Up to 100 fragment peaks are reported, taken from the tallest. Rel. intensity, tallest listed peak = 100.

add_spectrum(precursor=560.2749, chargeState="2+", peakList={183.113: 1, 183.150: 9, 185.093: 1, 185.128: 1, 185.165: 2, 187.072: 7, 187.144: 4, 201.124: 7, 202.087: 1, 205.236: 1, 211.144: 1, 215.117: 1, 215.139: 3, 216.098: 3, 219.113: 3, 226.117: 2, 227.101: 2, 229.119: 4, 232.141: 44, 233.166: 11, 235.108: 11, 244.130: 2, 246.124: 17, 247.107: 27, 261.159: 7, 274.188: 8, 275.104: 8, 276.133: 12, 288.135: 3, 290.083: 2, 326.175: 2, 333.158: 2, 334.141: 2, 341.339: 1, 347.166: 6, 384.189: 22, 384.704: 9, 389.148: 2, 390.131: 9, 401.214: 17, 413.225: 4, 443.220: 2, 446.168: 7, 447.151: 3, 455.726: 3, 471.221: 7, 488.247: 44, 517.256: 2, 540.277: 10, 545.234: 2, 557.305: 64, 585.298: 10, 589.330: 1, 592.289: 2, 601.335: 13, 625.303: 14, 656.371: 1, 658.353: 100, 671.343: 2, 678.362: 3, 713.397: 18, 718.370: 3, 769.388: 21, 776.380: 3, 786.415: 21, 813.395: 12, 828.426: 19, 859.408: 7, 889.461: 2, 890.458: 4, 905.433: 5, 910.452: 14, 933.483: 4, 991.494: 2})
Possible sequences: {"ADFQGISPER": "99%"}
Modified residues: none | Formula: C48H74N14O17 | Monoisotopic mass: 1118.5356 Da | Precursor mass error: -0.3 ppm | Intensity explained: 38% | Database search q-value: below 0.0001 | Residues whose order the peaks leave open: A1-D2, P8-R10
Peak assignments: 658.353 is y6 | 488.247 is y4 | 384.189 is y3-NH3 | 769.388 is y7-NH3 | 786.415 is y7 | 401.214 is y3 | 601.335 is y5 | 384.704 is y7-H2O++ | 471.221 is y4-NH3 | 187.072 is b2 | 933.483 is y8 | 334.141 is b3 | 333.158 is internal FQG

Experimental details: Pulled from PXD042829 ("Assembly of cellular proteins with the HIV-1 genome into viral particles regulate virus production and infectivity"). This one is from Homo sapiens. Sample details: strain: SupT1; material: whole-cell lysate; dataset: whole-cell proteome. Proteins were subjected to digestion with trypsin. Mass spectrometer: Q Exactive. Fragment m/z values are singly charged equivalents where a charge could be assigned, and as recorded otherwise.